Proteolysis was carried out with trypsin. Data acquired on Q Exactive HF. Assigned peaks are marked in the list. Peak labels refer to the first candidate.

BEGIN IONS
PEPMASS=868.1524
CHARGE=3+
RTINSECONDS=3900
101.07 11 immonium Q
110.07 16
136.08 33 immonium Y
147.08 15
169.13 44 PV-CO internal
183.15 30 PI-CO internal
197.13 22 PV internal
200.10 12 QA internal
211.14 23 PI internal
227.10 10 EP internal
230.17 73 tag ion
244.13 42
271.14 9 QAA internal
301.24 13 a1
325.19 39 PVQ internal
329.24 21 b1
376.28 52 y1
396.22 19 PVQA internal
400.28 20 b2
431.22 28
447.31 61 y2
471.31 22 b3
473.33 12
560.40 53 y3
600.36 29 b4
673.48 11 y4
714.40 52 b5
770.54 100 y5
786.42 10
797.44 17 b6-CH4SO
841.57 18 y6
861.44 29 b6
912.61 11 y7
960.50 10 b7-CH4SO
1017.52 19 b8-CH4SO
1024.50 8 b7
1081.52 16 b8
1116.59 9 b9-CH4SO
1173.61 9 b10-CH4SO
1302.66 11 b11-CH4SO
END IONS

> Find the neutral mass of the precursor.
Mass (neutral) 2601.435 Da, computed as (m/z − 1.00728) × 3.

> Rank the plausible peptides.
[TMT6plex]-VAAENM[Oxidation]YGVGEPVQAAPIIAK[TMT6plex] (confident, 99%)